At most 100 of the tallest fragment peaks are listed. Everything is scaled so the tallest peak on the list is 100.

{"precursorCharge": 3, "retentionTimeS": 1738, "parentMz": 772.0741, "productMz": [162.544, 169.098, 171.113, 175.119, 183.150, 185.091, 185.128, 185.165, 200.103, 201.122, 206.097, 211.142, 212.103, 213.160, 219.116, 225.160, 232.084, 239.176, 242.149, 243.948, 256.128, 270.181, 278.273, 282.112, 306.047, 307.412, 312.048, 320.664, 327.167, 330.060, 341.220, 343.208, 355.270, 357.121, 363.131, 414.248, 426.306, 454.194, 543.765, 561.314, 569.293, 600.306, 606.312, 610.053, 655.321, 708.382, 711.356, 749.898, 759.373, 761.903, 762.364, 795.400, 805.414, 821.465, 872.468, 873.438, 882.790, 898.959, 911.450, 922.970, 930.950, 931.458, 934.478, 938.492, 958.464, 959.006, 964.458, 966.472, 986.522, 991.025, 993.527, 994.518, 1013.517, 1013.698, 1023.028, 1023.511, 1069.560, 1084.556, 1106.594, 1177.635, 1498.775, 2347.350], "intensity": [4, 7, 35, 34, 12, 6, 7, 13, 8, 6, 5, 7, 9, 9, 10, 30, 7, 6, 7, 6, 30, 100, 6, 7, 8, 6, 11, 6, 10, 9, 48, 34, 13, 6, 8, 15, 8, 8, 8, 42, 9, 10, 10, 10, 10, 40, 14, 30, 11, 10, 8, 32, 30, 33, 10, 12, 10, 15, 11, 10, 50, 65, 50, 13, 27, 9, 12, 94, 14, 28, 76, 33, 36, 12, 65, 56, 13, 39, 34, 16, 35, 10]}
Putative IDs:
1. LGVIASM(ox)QPSHAIGDLFFAPAR - 0.99
Modifications: oxidation on M7; Elemental formula: C105H164N28O29S; Calculated mass: 2313.1940 Da; Explained intensity: 60%; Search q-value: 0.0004; From protein: Metal-dependent hydrolase (CCNA_00695, A0A0H3C7L1); Taxon: Caulobacter vibrioides; Measured neutral mass: 2313.200 Da; Stretches of unproven order: L1-G2, S6-Q8, P9-H11, G14-D15, P20-A21
Assignments:
  270.181 b3
  966.472 y18++
  993.527 y9
  1023.028 y19++
  931.458 y17++ isotope
  934.478 y18-CH4SO++
  930.950 y17++
  341.220 int. GVIA
  561.314 y5
  708.382 y6
  1498.775 y14
  171.113 b2
  1106.594 y10
  343.208 y3
  175.119 y1
  821.465 y7
  795.400 b16-NH3++
  749.898 y14++
  805.414 y15-NH3++
  1177.635 y11
  414.248 y4
  898.959 y17-CH4SO++
  185.165 int. VI-CO
  569.293 b11++
  213.160 int. VI
  363.131 int. SM(ox)Q
  169.098 int. AP
  242.149 int. AIG
  185.128 int. IA
  185.091 int. PS

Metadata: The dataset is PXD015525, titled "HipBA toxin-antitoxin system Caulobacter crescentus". Organism(s): Caulobacter vibrioides NA1000. Recorded for this sample: strain: NA1000; material: cells; genotype: wild type; time: exponential phase; medium: PYE; extract: SCX fraction, IMAC phosphopeptide enrichment. The peptides result from digestion with trypsin. MS/MS on Q Exactive, fragmentation by HCD.